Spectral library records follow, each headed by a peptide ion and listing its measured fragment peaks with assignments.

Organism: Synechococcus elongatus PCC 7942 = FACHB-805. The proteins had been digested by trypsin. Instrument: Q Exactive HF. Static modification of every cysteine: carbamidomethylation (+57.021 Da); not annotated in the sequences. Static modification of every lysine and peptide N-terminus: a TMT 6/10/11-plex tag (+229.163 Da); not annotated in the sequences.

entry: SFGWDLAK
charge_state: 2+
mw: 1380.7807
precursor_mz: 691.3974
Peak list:
110.072 = 102
120.081 = 69 = imm(F)
136.076 = 50
158.093 = 111
159.092 = 171 = imm(W)
167.093 = 292
173.150 = 48
175.119 = 66
176.160 = 73
186.087 = 107
186.153 = 47
188.160 = 95
224.114 = 43
228.134 = 146
230.170 = 999 = tag ion
248.181 = 115
252.109 = 57
272.176 = 47
289.207 = 93 = a1+
310.103 = 48
310.655 = 55
317.202 = 203 = b1+
346.174 = 70
353.146 = 101
376.276 = 415 = y1+
381.141 = 134
407.156 = 61
424.183 = 143
433.297 = 550
436.275 = 66 = a2+
447.313 = 129 = y2+
464.270 = 81 = b2+
473.329 = 46
494.225 = 102
521.292 = 93 = b3+
523.344 = 59
537.267 = 149
543.346 = 45
544.329 = 156
560.397 = 177 = y3+
561.356 = 344
572.324 = 57
577.262 = 92
595.272 = 45
620.304 = 130
622.413 = 47
638.315 = 100
648.299 = 114
660.424 = 139
666.308 = 52
675.425 = 70 = y4+
679.377 = 63
693.450 = 47
694.452 = 51
709.351 = 242
775.451 = 77
808.420 = 175
822.398 = 255 = b5+
828.442 = 56
862.483 = 95
918.526 = 43 = y6+
935.482 = 54 = b6+
1224.662 = 119
1225.665 = 143
Match probability: 99%

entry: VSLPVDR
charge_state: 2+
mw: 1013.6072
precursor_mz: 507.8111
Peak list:
110.072 = 25
112.087 = 80 = imm(R-NH3)
113.071 = 12
115.087 = 33
116.071 = 74
120.081 = 20
136.076 = 23
143.118 = 16
157.109 = 25 = y1-H2O+
158.056 = 43
158.092 = 126 = y1-NH3+
167.093 = 12
169.134 = 100 = PV-CO internal
173.150 = 16
175.119 = 999 = y1+
175.156 = 12
176.160 = 28
186.153 = 14
188.160 = 48
197.129 = 62 = PV internal
211.815 = 85
212.103 = 25
230.114 = 31
230.170 = 455 = tag ion
231.098 = 11
248.181 = 64
255.109 = 24
273.119 = 111 = y2-NH3+
290.146 = 38 = y2+
298.176 = 14 = SLP internal
301.244 = 134 = a1+
312.155 = 120 = PVD internal
313.708 = 17
329.182 = 30
329.239 = 170 = b1+
372.188 = 12 = y3-NH3+
372.280 = 13
386.260 = 13
388.276 = 30 = a2+
398.260 = 41 = b2-H2O+
416.271 = 330 = b2+
426.235 = 52
451.231 = 15
452.214 = 12
469.241 = 171 = y4-NH3+
483.349 = 15
486.267 = 110 = y4+
498.805 = 15 = precursor-H2O++
499.345 = 17
501.360 = 124 = a3+
511.345 = 72 = b3-H2O+
529.355 = 533 = b3+
582.325 = 13 = y5-NH3+
599.351 = 32 = y5+
626.407 = 45 = b4+
686.383 = 161 = y6+
697.481 = 39 = a5+
725.476 = 54 = b5+
785.453 = 62
839.463 = 25
840.508 = 96 = b6+
842.471 = 16
856.489 = 150
857.488 = 310
Match probability: 99%

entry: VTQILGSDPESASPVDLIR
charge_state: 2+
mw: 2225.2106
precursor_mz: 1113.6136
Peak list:
120.081 = 101
136.076 = 41
143.118 = 161
158.093 = 37 = y1-NH3+
173.150 = 47
175.119 = 287 = y1+
176.160 = 59
186.153 = 40
188.140 = 68
188.160 = 68
227.103 = 36
230.114 = 42
230.170 = 999 = tag ion
248.181 = 88
271.177 = 42 = y2-NH3+
273.212 = 55
275.139 = 41
288.203 = 38 = y2+
299.172 = 97
301.208 = 142
301.244 = 154 = a1+
303.134 = 60
312.155 = 63 = PVD internal
329.239 = 207 = b1+
376.276 = 372
386.297 = 41
401.287 = 287 = y3+
414.292 = 69
418.161 = 118
430.287 = 113 = b2+
475.344 = 33
477.324 = 221
489.198 = 40
490.201 = 41
501.324 = 70
530.350 = 59 = a3+
540.335 = 35 = b3-H2O+
544.293 = 37
558.345 = 267 = b3+
586.367 = 147
624.392 = 59
625.395 = 82
643.434 = 63 = a4+
671.429 = 178 = b4+
695.430 = 151
696.432 = 254
712.435 = 42 = y6+
784.513 = 95 = b5+
815.436 = 47
816.468 = 110
957.536 = 52 = y9+
986.575 = 38
1043.594 = 161 = b8+
1095.575 = 31
1096.578 = 44
1183.632 = 395 = y11+
1298.668 = 39 = y12+
1411.755 = 42
1442.713 = 41 = y14+
1443.717 = 47 = y14+ 13C
1555.797 = 31 = y15+
1556.800 = 41 = y15+ 13C
1898.995 = 31
2070.098 = 34
Match probability: 99%

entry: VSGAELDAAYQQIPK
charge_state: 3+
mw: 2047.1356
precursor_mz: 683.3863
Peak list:
110.072 = 250
119.050 = 27
120.081 = 120
132.081 = 34
136.076 = 485 = imm(Y)
158.093 = 32
159.092 = 243
173.150 = 25
175.119 = 117
176.160 = 30
181.097 = 53
183.149 = 27
197.129 = 39
201.124 = 23 = LD-CO internal
207.113 = 42
209.103 = 25
214.155 = 32
229.119 = 119 = LD internal
230.170 = 389 = tag ion
237.168 = 35 = y2++
239.114 = 60
240.098 = 51
248.181 = 134
257.124 = 62 = QQ internal
272.172 = 35
277.118 = 25
292.129 = 99 = YQ internal
301.207 = 27
301.244 = 27 = a1+
329.239 = 62 = b1+
337.189 = 27
343.254 = 27
358.161 = 35 = ELD internal
375.235 = 42
376.276 = 229 = y1+
385.734 = 32
393.732 = 74
416.270 = 28 = b2+
420.188 = 26 = YQQ internal
432.265 = 28
451.245 = 82
473.293 = 30 = b3+
473.329 = 999 = y2+
486.764 = 54
515.303 = 28
533.314 = 68
544.329 = 156 = b4+
586.413 = 70 = y3+
645.378 = 26 = a5+
673.372 = 370 = b5+
691.398 = 25
697.444 = 28 = y4-NH3+
700.382 = 31
701.369 = 24
714.471 = 33 = y4+
719.393 = 36
732.390 = 29
786.456 = 57 = b6+
901.483 = 290 = b7+
934.446 = 23
967.522 = 28
972.520 = 160 = b8+
1043.557 = 214 = b9+
1206.621 = 37 = b10+
Match probability: 99%

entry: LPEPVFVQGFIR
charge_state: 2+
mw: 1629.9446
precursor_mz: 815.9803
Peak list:
110.072 = 59
112.087 = 22 = imm(R-NH3)
115.087 = 17
116.071 = 20
120.081 = 142 = imm(F)
136.076 = 71
155.082 = 17
158.093 = 39 = y1-NH3+
159.092 = 26
169.097 = 20
169.134 = 87
173.150 = 46
175.119 = 175 = y1+
175.157 = 23
176.160 = 53
183.149 = 34
186.087 = 27
186.153 = 36
188.160 = 61
197.129 = 82
199.108 = 63
211.144 = 25
227.103 = 117
228.134 = 21
229.167 = 19
229.186 = 21
230.170 = 999 = tag ion
248.181 = 130
271.176 = 23 = y2-NH3+
288.203 = 20 = y2+
301.207 = 23
315.259 = 295 = a1+
324.155 = 22 = PEP internal
326.171 = 18 = EPV internal
333.156 = 18 = QGF internal
343.254 = 279 = b1+
344.197 = 70 = PVF internal
376.276 = 81
423.223 = 27 = PEPV internal
443.265 = 27 = PVFV internal
486.288 = 19
489.360 = 35
541.356 = 25 = a3+
569.350 = 53 = b3+
570.292 = 24 = PEPVF internal
599.374 = 24
620.353 = 22 = y5+
698.880 = 21
719.420 = 18 = y6+
728.452 = 29
765.471 = 39 = b5+
841.535 = 17
866.491 = 41 = y7+
912.541 = 26 = b6+
967.508 = 22
1062.610 = 109 = y9+
1063.613 = 120 = y9+ 13C
1192.655 = 17
1288.706 = 183 = y11+
1289.709 = 318
1401.790 = 17
1402.794 = 21
1473.828 = 53
1476.837 = 44
Match probability: 99%